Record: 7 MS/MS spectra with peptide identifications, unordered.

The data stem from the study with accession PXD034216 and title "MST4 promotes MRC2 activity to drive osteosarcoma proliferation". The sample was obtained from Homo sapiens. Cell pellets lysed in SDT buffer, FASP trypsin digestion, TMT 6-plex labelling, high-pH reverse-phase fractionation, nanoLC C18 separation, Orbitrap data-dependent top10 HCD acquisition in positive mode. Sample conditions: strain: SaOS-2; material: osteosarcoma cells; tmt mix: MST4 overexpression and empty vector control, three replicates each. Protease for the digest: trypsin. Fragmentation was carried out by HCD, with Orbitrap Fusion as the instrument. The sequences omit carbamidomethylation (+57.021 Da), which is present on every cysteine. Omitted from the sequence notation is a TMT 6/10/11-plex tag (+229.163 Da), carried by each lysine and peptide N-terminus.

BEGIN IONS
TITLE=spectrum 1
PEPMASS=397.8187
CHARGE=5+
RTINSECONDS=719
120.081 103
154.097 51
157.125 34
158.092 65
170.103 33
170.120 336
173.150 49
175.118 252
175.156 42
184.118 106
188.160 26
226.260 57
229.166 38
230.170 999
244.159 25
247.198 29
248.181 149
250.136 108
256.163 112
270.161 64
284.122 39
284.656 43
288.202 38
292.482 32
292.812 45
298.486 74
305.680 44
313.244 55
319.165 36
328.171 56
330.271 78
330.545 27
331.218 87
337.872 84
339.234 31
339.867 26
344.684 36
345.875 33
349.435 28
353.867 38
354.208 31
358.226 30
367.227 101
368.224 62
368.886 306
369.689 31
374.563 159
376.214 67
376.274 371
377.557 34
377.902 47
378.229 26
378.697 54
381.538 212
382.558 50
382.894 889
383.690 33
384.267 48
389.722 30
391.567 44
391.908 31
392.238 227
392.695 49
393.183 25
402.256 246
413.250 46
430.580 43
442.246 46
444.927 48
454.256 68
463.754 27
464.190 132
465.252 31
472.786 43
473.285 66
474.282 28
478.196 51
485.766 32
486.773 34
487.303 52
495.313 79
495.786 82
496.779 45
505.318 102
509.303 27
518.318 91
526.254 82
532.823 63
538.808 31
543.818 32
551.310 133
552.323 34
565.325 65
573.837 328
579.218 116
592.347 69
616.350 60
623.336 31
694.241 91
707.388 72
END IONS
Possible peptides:
* HSNSEHKDSEK | probable, 90%
Peak labels: 184.118 (b1 2+) | 230.170 (tag ion) | 244.159 (y2-H2O 2+) | 284.656 (b3 2+) | 319.165 (b4-H2O 2+) | 328.171 (b4 2+) | 339.234 (a1) | 367.227 (b1) | 376.274 (y1) | 383.690 (b5-H2O 2+) | 392.695 (b5 2+) | 454.256 (b2) | 465.252 (b8 3+) | 487.303 (y2-H2O) | 505.318 (y2) | 532.823 (y5 2+) | 592.347 (y3) | 707.388 (y4)

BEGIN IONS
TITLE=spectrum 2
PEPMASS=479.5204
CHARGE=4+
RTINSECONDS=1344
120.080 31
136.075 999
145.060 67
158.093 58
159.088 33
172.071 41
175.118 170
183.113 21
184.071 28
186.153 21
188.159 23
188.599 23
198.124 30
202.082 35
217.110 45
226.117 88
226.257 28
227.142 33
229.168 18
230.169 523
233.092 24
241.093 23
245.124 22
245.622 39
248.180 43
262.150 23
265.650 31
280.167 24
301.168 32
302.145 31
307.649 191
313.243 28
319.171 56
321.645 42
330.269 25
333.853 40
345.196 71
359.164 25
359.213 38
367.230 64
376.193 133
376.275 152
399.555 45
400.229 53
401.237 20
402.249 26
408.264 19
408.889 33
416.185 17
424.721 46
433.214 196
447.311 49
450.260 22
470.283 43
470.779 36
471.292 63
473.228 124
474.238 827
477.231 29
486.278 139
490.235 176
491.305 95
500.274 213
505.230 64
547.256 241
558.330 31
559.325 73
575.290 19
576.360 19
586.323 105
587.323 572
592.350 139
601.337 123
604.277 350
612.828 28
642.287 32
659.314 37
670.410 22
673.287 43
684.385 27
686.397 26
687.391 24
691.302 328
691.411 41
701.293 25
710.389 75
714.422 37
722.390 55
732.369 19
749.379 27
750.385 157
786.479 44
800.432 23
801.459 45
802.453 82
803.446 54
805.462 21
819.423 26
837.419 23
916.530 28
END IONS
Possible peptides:
* DCHKPQVTDK | probable, 90%
Peak labels: 230.169 (tag ion) | 321.645 (b3 2+) | 333.853 (b4 3+) | 345.196 (b1) | 376.275 (y1) | 401.237 (y5-H2O 2+) | 408.889 (b6 3+) | 450.260 (y6-NH3 2+) | 477.231 (a2) | 491.305 (y2) | 500.274 (b4 2+) | 505.230 (b2) | 592.350 (y3) | 612.828 (b6 2+) | 642.287 (b3) | 691.411 (y4) | 801.459 (y5-H2O) | 802.453 (y5-NH3) | 916.530 (y6)

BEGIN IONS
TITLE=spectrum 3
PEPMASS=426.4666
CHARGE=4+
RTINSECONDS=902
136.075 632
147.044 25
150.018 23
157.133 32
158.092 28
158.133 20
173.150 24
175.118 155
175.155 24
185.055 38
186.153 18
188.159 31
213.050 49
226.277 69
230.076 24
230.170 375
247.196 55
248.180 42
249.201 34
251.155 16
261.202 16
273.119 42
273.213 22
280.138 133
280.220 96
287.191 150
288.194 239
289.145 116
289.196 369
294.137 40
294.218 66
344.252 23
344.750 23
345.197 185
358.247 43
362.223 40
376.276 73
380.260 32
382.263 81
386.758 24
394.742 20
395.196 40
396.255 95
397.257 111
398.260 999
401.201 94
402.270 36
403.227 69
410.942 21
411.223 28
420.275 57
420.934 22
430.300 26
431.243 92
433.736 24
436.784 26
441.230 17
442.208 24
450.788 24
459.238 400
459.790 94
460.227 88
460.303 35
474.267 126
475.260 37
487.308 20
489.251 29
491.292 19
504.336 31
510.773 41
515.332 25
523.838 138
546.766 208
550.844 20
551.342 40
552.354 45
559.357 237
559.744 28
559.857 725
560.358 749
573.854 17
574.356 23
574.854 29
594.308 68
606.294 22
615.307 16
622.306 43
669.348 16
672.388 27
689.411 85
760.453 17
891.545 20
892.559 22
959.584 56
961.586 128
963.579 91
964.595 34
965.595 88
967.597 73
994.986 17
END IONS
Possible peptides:
* DRGQYQDHAIDR | secure, 98%
Peak labels: 136.075 (imm Y) | 158.092 (y1-NH3) | 175.118 (y1) | 230.170 (tag ion) | 251.155 (b2 2+) | 273.119 (y2-NH3) | 345.197 (b1) | 403.227 (y3) | 474.267 (y4) | 489.251 (b6 2+) | 546.766 (b7 2+) | 606.294 (b8-H2O 2+) | 669.348 (b4-NH3)

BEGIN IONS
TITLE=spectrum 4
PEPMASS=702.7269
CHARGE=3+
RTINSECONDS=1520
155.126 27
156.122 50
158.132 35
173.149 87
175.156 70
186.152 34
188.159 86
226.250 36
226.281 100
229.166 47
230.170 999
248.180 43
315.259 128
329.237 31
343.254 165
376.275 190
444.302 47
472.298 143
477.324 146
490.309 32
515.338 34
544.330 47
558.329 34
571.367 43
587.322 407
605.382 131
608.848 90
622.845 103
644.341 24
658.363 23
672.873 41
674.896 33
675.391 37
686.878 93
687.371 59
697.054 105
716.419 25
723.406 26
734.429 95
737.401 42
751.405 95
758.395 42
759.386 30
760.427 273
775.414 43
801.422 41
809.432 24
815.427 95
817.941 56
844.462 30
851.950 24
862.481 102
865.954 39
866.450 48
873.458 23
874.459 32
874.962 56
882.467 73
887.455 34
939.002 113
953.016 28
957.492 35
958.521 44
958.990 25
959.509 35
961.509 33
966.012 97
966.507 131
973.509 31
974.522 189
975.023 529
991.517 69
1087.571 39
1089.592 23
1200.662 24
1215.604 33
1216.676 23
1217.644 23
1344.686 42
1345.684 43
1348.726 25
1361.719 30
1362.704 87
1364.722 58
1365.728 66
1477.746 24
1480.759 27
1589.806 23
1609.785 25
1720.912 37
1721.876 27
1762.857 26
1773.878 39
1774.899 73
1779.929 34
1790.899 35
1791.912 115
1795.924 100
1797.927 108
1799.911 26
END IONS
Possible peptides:
* LEDGNKEQEQTK | secure, 99%
Peak labels: 230.170 (tag ion) | 315.259 (a1) | 343.254 (b1) | 376.275 (y1) | 444.302 (a2) | 472.298 (b2) | 477.324 (y2) | 558.329 (b6 2+) | 587.322 (b3) | 605.382 (y3) | 622.845 (b7 2+) | 644.341 (b4) | 674.896 (y7 2+) | 686.878 (b8 2+) | 697.054 (precursor-NH3 3+) | 716.419 (y4-H2O) | 723.406 (y8-NH3 2+) | 734.429 (y4) | 751.405 (b9 2+) | 758.395 (b5) | 760.427 (y9 2+) | 809.432 (y10-NH3 2+) | 815.427 (b10 2+) | 817.941 (y10 2+) | 844.462 (y5-H2O) | 862.481 (y5) | 865.954 (b11 2+) | 866.450 (b11 2+ isotope) | 873.458 (y11-H2O 2+) | 882.467 (y11 2+) | 973.509 (y6-H2O) | 991.517 (y6)

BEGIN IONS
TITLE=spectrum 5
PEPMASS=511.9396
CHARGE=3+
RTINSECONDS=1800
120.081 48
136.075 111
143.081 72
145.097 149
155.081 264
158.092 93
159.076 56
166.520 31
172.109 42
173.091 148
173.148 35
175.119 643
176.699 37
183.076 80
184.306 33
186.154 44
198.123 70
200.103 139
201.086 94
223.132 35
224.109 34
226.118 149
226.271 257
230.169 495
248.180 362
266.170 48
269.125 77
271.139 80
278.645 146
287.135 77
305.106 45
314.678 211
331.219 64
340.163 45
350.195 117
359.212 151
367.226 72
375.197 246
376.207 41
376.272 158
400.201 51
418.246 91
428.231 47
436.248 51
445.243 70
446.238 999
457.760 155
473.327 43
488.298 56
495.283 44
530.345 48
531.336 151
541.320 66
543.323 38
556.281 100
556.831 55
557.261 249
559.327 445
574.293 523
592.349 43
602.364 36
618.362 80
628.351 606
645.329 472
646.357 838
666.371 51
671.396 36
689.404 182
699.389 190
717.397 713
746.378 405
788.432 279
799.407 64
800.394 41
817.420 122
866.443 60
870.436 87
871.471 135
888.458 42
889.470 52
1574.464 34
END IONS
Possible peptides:
* ESLSAATAQAAER | secure, 99%
Peak labels: 143.081 (internal-AA) | 145.097 (internal-AT-CO) | 155.081 (internal-AT-H2O) | 158.092 (y1-NH3) | 159.076 (internal-SA) | 172.109 (internal-AQ-CO) | 173.091 (internal-AT) | 175.119 (y1) | 183.076 (internal-AE-H2O) | 200.103 (internal-AQ) | 201.086 (internal-AE) | 230.169 (tag ion) | 271.139 (internal-AQA) | 278.645 (y5-H2O 2+) | 287.135 (y2-NH3) | 331.219 (a1) | 359.212 (b1) | 375.197 (y3) | 400.201 (y8-H2O 2+) | 418.246 (a2) | 428.231 (b2-H2O) | 446.238 (b2) | 531.336 (a3) | 541.320 (b3-H2O) | 556.281 (y5-H2O) | 557.261 (y5-NH3) | 559.327 (b3) | 574.293 (y5) | 618.362 (a4) | 628.351 (b4-H2O) | 645.329 (y6) | 646.357 (b4) | 689.404 (a5) | 699.389 (b5-H2O) | 717.397 (b5) | 746.378 (y7) | 788.432 (b6) | 799.407 (y8-H2O) | 800.394 (y8-NH3) | 817.420 (y8) | 870.436 (y9-H2O) | 871.471 (b7-H2O) | 888.458 (y9)

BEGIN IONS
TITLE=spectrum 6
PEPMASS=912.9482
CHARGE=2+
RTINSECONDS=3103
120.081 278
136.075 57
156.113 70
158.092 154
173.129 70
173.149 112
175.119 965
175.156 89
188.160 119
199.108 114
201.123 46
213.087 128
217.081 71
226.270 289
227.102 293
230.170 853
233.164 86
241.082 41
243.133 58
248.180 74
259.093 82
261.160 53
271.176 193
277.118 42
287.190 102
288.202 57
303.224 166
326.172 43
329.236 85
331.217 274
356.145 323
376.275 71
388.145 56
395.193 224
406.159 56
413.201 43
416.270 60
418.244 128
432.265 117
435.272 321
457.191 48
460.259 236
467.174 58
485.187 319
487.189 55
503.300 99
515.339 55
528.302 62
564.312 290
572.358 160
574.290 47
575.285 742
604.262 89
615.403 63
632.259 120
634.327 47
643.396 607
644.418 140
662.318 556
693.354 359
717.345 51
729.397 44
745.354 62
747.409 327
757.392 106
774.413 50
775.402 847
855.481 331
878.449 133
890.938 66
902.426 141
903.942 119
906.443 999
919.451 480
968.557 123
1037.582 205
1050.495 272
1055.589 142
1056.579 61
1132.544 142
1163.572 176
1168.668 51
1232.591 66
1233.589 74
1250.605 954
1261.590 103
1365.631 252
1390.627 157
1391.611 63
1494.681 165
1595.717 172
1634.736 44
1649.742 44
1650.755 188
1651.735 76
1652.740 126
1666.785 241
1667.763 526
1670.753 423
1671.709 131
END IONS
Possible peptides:
* TEDSLMPEEEFLR | secure, 99%
Peak labels: 120.081 (imm F) | 158.092 (y1-NH3) | 173.129 (internal-SL-CO) | 175.119 (y1) | 199.108 (internal-PE-CO) | 201.123 (internal-SL) | 227.102 (internal-PE) | 230.170 (tag ion) | 233.164 (internal-FL-CO) | 241.082 (internal-EE-H2O) | 259.093 (internal-EE) | 261.160 (internal-FL) | 271.176 (y2-NH3) | 277.118 (internal-EF) | 288.202 (y2) | 303.224 (a1) | 331.217 (b1) | 356.145 (internal-PEE) | 406.159 (internal-EEF) | 418.244 (y3-NH3) | 432.265 (a2) | 435.272 (y3) | 460.259 (b2) | 485.187 (internal-PEEE) | 564.312 (y4) | 575.285 (b3) | 632.259 (internal-PEEEF) | 634.327 (a4) | 662.318 (b4) | 693.354 (y5) | 747.409 (a5) | 757.392 (b5-H2O) | 775.402 (b5) | 878.449 (a6) | 902.426 (y7-NH3) | 903.942 (precursor-H2O 2+) | 906.443 (b6) | 919.451 (y7) | 1050.495 (y8) | 1132.544 (b8) | 1163.572 (y9) | 1232.591 (y10-H2O) | 1233.589 (y10-NH3) | 1250.605 (y10) | 1261.590 (b9) | 1365.631 (y11) | 1390.627 (b10) | 1494.681 (y12) | 1650.755 (b12)

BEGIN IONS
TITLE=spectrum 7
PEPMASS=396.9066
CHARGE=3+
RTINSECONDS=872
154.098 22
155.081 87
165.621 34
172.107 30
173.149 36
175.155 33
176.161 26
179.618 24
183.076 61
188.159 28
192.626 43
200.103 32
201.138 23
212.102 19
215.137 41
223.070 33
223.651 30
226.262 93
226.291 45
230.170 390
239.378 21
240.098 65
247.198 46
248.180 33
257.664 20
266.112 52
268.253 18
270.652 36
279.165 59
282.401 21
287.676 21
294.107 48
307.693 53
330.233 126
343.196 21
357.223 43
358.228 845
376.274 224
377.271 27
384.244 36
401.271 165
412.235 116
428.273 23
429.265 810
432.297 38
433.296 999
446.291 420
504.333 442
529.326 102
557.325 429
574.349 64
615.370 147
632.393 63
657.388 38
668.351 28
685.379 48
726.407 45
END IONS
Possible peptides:
* QAQQAGK | secure, 99%
Peak labels: 172.107 (internal-AQ-CO) | 200.103 (internal-AQ) | 230.170 (tag ion) | 330.233 (a1) | 358.228 (b1) | 376.274 (y1) | 401.271 (a2) | 412.235 (b2-NH3) | 429.265 (b2) | 433.296 (y2) | 504.333 (y3) | 529.326 (a3) | 557.325 (b3) | 615.370 (y4-NH3) | 632.393 (y4) | 657.388 (a4) | 668.351 (b4-NH3) | 685.379 (b4)